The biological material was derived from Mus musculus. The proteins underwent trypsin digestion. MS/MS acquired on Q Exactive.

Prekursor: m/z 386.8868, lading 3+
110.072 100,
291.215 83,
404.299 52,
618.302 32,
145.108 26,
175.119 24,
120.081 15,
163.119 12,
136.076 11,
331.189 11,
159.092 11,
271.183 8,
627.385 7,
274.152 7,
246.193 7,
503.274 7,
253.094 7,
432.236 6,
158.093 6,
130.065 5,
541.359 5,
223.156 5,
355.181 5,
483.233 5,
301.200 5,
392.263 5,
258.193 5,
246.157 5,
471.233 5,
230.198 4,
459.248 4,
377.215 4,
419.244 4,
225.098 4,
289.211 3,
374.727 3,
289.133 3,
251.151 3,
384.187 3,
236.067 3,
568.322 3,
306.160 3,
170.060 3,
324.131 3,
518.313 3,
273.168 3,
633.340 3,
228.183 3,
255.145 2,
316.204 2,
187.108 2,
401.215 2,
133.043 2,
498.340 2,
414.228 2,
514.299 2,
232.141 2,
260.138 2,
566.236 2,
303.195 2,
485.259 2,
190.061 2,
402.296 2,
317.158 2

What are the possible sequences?
- (itraq4)-WTADHLK(itraq4) - very high

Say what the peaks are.
110.072,imm H
145.108,tag ion
159.092,imm W
223.156,internal-HL-CO
225.098,internal-DH-CO
251.151,internal-HL
253.094,internal-DH
271.183,y_3(2+)
291.215,y_1
303.195,a_1
324.131,internal-ADH
331.189,b_1
404.299,y_2
414.228,b_2-H2O
432.236,b_2
485.259,b_3-H2O
503.274,b_3
541.359,y_3
618.302,b_4

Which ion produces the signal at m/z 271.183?
m/z 271.183 is y_3(2+): the last 3 residues (HLK), charge 2+.